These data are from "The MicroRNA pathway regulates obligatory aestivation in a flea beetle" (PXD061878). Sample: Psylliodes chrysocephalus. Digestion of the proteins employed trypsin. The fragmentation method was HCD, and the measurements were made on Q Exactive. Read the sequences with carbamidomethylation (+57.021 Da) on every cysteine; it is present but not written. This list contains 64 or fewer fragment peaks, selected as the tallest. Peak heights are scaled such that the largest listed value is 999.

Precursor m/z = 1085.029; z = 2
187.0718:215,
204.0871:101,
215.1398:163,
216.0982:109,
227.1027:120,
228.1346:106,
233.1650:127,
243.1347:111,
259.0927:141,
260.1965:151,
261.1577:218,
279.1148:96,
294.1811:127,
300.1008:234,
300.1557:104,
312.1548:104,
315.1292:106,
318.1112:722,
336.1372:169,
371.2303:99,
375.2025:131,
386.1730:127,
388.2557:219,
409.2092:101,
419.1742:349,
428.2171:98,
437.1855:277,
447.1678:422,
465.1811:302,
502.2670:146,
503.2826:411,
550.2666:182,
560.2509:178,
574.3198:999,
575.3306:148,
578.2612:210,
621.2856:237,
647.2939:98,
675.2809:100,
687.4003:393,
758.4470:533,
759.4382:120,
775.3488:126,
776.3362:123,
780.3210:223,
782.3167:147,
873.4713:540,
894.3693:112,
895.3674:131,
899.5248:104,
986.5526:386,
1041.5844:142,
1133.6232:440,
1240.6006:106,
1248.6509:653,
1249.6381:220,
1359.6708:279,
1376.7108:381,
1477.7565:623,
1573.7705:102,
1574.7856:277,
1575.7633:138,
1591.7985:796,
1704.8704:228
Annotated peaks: [(260.20, "y_2 +LK"), (388.26, "y_3 +Q"), (503.28, "y_4 +D"), (574.32, "y_5 +A"), (687.40, "y_6 +I"), (758.45, "y_7 +A"), (873.47, "y_8 +D"), (986.55, "y_9 +L"), (1133.62, "y_10 +F"), (1248.65, "y_11 +D"), (1376.71, "y_12 +Q"), (1477.76, "y_13 +T"), (1591.80, "y_14 +N"), (1704.87, "y_15 +L"), (187.07, "b_2 +EG"), (318.11, "b_3 +M"), (465.18, "b_4 +F"), (578.26, "b_5 +L"), (371.23, "y_3-NH3"), (1359.67, "y_12-NH3"), (1573.77, "y_14-H2O"), (1574.79, "y_14-NH3"), (300.10, "b_3-H2O"), (447.17, "b_4-H2O"), (560.25, "b_5-H2O"), (675.28, "b_6-NH3"), (775.35, "b_7-H2O"), (776.34, "b_7-NH3"), (437.19, "a_4"), (550.27, "a_5"), (216.10, "NT internal"), (228.13, "LN internal"), (233.17, "FL-CO internal"), (261.16, "FL internal"), (279.11, "MF internal"), (300.16, "LDA internal"), (315.13, "ADQ internal"), (336.14, "GMF internal"), (375.20, "FLN internal"), (428.22, "IADQ internal")]
Candidates, best first:
1. EGMFLNTQDFLDAIADQLK: almost certain, 99%
PTMs: none; Calculated monoisotopic mass: 2168.0460 Da; Backbone bonds with an ion: 16 of 18; Observed mass: 2168.043 Da; Order not shown by the fragments: E1-G2, L18-K19